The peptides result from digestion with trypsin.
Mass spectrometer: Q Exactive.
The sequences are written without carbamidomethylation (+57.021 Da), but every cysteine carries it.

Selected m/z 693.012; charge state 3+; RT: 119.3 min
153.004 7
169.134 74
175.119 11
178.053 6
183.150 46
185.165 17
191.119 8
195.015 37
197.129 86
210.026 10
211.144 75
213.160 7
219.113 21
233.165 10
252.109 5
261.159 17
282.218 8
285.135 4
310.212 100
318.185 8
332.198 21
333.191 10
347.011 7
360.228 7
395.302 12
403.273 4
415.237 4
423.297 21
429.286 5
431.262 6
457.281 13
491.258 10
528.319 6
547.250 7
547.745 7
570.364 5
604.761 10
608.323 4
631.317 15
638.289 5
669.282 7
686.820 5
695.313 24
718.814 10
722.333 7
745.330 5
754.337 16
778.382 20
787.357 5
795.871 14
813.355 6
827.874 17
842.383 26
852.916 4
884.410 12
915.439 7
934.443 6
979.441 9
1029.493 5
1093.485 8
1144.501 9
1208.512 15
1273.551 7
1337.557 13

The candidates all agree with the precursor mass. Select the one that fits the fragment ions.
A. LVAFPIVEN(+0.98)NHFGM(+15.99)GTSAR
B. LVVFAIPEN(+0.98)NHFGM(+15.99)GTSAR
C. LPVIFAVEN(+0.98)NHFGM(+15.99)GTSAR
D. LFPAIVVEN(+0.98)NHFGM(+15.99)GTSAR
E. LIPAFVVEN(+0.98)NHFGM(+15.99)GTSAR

Candidate C.

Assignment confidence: high
Other candidates: LPVIFAVENN(+0.98)HFGM(+15.99)GTSAR, very low
Fragment ions (best match):
169.134 int. PV-CO
175.119 y1
183.150 a2
185.165 int. VI-CO
191.119 int. FA-CO
197.129 int. PV
211.144 b2
213.160 int. VI
219.113 int. FA
233.165 int. IF-CO
252.109 int. NH
261.159 int. IF
282.218 a3
285.135 int. HF
310.212 b3
332.198 int. IFA
333.191 y3
360.228 int. VIF
395.302 a4
423.297 b4
431.262 int. VIFA
457.281 int. PVIF
491.258 y5
528.319 int. PVIFA
547.250 y10++
570.364 b5
604.761 y11++
631.317 y7-CH4SO
638.289 y6
669.282 y12++
686.820 y13-CH4SO++
695.313 y7
718.814 y13++
722.333 y14-CH4SO++
745.330 y14-H2O++
754.337 y14++
778.382 y8-CH4SO
795.871 y15-CH4SO++
827.874 y15++
842.383 y8
884.410 y16++
915.439 y9-CH4SO
979.441 y9
1029.493 y10-CH4SO
1093.485 y10
1208.512 y11
1273.551 y12-CH4SO
1337.557 y12